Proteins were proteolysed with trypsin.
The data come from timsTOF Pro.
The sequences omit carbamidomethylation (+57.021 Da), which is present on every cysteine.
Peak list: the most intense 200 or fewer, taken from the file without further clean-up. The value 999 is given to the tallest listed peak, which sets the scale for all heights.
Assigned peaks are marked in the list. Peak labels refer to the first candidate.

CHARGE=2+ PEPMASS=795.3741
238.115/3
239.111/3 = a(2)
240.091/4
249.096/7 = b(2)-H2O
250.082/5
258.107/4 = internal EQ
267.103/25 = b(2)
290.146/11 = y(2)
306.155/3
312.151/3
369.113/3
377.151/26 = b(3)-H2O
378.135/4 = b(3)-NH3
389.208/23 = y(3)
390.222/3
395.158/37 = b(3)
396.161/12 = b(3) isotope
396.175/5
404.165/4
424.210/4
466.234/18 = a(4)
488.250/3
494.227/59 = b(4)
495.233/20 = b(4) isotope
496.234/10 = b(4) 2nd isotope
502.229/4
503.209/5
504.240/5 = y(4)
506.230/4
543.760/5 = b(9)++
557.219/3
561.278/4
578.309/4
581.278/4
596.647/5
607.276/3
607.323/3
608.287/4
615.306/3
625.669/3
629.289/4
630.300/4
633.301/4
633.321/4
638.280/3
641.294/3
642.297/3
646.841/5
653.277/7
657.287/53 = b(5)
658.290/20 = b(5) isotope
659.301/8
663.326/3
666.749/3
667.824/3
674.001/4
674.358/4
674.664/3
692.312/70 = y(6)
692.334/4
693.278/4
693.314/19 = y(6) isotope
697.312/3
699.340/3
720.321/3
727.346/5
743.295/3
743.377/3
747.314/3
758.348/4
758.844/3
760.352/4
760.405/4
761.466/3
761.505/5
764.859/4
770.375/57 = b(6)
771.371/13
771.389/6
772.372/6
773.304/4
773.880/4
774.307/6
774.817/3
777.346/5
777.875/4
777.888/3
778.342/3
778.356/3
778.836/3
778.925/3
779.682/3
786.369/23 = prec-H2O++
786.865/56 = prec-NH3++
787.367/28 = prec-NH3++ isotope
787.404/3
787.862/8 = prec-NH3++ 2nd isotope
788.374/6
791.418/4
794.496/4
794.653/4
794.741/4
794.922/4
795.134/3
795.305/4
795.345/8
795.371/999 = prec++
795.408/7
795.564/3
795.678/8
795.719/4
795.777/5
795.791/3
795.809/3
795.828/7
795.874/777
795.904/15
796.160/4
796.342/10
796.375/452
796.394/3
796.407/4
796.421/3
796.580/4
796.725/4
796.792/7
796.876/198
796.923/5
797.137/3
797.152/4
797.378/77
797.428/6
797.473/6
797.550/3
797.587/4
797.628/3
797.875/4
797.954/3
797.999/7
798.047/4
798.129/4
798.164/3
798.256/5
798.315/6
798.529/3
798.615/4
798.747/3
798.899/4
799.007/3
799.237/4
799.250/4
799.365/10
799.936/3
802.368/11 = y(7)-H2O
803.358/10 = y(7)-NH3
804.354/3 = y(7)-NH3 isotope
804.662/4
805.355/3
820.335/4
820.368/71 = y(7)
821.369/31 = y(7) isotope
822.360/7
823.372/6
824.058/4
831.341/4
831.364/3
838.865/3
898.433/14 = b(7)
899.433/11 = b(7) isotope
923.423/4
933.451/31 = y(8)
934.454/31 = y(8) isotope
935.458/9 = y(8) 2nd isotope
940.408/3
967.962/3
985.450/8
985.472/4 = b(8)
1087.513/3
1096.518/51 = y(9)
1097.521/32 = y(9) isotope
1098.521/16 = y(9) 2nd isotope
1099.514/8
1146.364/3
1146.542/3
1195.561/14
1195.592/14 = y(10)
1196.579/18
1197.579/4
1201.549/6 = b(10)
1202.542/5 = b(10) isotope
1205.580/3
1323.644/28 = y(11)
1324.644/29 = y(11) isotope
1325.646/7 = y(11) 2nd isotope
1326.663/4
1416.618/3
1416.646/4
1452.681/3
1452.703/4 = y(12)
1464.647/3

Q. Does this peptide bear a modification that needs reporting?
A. Negative.

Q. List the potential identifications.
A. HEQVYIQSTDVDR
Reliability: 99%
Not ruled out: none

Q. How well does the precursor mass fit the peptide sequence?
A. The theoretical value, m/z 795.3814, yields a relative error of -9.1 ppm.

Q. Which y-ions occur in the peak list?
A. y2, y3, y4, y6, y7, y8, y9, y10, y11 and y12.

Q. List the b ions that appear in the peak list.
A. b2, b3, b4, b5, b6, b7, b8, b9 and b10.

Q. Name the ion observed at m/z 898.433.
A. The ion b(7) gives the peak at m/z 898.433; it corresponds to the first 7 residues (HEQVYIQ), charge 1+.